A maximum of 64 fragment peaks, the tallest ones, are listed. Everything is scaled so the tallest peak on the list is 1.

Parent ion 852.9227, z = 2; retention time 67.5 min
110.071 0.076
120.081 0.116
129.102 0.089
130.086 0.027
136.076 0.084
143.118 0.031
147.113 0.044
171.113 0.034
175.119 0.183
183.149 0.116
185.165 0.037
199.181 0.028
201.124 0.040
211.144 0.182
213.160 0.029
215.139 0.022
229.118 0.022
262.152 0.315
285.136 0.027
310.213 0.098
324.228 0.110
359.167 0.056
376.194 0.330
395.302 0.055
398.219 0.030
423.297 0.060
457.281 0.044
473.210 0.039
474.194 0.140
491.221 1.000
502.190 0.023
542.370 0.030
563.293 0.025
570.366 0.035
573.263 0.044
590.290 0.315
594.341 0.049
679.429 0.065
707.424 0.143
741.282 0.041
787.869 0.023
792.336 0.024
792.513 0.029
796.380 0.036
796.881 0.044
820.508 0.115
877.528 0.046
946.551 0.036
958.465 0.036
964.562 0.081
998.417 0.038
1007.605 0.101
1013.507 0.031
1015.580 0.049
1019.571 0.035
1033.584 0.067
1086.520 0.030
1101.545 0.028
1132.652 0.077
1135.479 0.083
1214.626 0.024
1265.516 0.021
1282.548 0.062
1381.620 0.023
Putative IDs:
- LPLVFHLGSC(triox)VDNSR (very likely)
PTMs: trioxidation on C10
Molecular formula: C73H117N21O24S
Calculated monoisotopic mass: 1703.8301 Da
Share of listed intensity explained: 84%
Bonds covered: 14 of 14
Precursor neutral mass: 1703.831 Da
Order not shown by the fragments: none
Ion assignments:
110.071 → H immonium
120.081 → F immonium
143.118 → LG-CO internal
171.113 → LG internal
175.119 → y1
183.149 → a2
185.165 → LV-CO internal
211.144 → b2
213.160 → LV internal
262.152 → y2
285.136 → FH internal
310.213 → PLV internal
324.228 → b3
359.167 → y3-NH3
376.194 → y3
395.302 → a4
398.219 → FHL internal
423.297 → b4
457.281 → PLVF internal
473.210 → y4-H2O
474.194 → y4-NH3
491.221 → y4
542.370 → a5
570.366 → b5
573.263 → y5-NH3
590.290 → y5
594.341 → PLVFH internal
679.429 → a6
707.424 → b6
741.282 → y6
787.869 → y14-NH3 2+
792.513 → a7
796.380 → y14 2+
796.881 → y14 2+ isotope
820.508 → b7
877.528 → b8
946.551 → b9-H2O
964.562 → b9
998.417 → y9
1135.479 → y10
1214.626 → b11
1265.516 → y11-NH3
1282.548 → y11
1381.620 → y12

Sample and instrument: Cleaved with trypsin. The mass spectrometer used was Orbitrap Exploris 480, with HCD as the fragmentation method.